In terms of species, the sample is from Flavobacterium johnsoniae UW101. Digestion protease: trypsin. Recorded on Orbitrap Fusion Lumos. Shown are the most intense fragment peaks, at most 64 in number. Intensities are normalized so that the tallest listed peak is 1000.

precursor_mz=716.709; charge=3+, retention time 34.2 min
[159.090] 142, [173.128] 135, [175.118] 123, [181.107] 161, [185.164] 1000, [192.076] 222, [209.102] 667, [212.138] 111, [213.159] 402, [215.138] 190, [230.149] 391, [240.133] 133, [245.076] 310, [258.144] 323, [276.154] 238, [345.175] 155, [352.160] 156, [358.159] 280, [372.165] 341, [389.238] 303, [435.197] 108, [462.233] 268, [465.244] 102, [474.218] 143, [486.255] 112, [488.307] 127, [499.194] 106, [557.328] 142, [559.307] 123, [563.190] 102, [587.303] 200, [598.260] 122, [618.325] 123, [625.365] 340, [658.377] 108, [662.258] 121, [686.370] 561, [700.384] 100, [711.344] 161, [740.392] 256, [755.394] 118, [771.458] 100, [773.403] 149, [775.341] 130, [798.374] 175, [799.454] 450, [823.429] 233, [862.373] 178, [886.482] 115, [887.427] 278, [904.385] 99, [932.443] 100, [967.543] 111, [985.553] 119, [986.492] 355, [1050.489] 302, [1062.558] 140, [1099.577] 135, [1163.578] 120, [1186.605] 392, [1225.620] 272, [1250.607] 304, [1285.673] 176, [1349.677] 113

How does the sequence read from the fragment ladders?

Precursor at m/z 716.709 and 3+, hence neutral mass 2147.105 Da.

The y series is read from the C-terminus and starts from water plus a proton (19.018):
y2 276.154: +257.136 = a gap that could be A + W, or E + K, or R + T
y3 389.238: +113.084 = L/I
y4 488.307: +99.069 = V
y5 625.365: +137.058 = H
y6 740.392: +115.027 = D
y7 887.427: +147.035 = M(+15.99)
y8 1050.489: +163.062 = Y
y9 1163.578: +113.089 = L/I
y10 1250.607: +87.029 = S
y11 1349.677: +99.070 = V
From the end of the y ladder to the whole peptide (MH+): 798.44 = residues left unassigned

The b ions, taken from the N-terminus, build up from a proton (1.007):
b2 213.159: +212.152 = a gap that could be L/I + V
b? 557.328: +344.169 = residues left unassigned
b? 686.370: +129.042 = E
b? 799.454: +113.084 = L/I
b? 985.553: +186.099 = a gap that could be W, or S + V

Together the steps give {212.152}{344.169}ELVSLYM[Oxidation]DHVL{257.136}, with each open stretch written as its mass. L = Leu or Ile.

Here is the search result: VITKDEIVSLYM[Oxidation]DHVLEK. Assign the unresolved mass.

The gap of 212.152 is VI, calculated 212.152.
The gap of 344.169 is TKD, calculated 344.170.
The gap of 257.136 is EK, calculated 257.138.
Calculated mass 2147.118 Da; observed 2147.105 Da.

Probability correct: 0.99
Marked peaks: a2+ (185.164), b6+ (686.370), b7+ (799.454), b2+ (213.159), y10-CH4SO+ (1186.605), y8-CH4SO+ (986.492), y5+ (625.365), y2-H2O+ (258.144), y10+ (1250.607), y3+ (389.238), y8+ (1050.489), DEI internal (358.159), y7+ (887.427), y6+ (740.392), y2+ (276.154), y7-CH4SO+ (823.429), y11-CH4SO+ (1285.673), DHV internal (352.160), TKD internal (345.175), TKDE internal (474.218), b5+ (557.328), y9-CH4SO+ (1099.577), y4+ (488.307), y9+ (1163.578), b9+ (985.553), y11+ (1349.677), KDEI internal (486.255), b9-H2O+ (967.543), a6+ (658.377), M[Oxidation]DHV internal (499.194), YM[Oxidation]DH internal (563.190), DHVL internal (465.244), a7+ (771.458)